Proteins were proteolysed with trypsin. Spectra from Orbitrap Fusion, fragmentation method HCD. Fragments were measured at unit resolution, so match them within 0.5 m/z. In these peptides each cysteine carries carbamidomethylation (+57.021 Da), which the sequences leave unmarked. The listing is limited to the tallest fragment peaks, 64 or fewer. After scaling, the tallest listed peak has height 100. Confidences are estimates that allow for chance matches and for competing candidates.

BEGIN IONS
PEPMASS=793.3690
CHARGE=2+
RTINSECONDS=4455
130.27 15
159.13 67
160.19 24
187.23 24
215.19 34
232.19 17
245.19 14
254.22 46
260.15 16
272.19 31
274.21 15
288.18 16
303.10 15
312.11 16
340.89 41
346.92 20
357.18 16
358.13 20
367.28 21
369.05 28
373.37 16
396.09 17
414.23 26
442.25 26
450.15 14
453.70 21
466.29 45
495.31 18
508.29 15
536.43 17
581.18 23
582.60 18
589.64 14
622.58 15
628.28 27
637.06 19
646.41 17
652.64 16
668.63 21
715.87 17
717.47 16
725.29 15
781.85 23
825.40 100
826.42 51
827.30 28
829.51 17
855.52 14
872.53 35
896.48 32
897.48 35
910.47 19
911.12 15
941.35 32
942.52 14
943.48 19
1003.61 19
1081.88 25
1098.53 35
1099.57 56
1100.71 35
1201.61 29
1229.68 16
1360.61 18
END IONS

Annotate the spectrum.
y2 +GR 232.19
y3 +A 303.10
y4 +Y 466.29
y5 +D 581.18
y7 +PF 825.40
y8 +A 896.48
y10 +SD 1098.53
y2-NH3 215.19
b3-H2O 369.05
imm(W) 159.13
y7 iso1 826.42

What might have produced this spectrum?
LSWTSDAPFDYAGR (0.99)

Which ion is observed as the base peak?
At m/z 825.40 the ion is y7, which denotes the last 7 residues (PFDYAGR), charge 1+.

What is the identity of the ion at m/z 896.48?
Ion: y8. m/z: 896.48. Corresponds to the last 8 residues (APFDYAGR), charge 1+.

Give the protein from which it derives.
LLM class flavin-dependent oxidoreductase (KEC54_06665, A0AAX3WL32), residues 145 to 158; it is shared, with other genes numbering 2.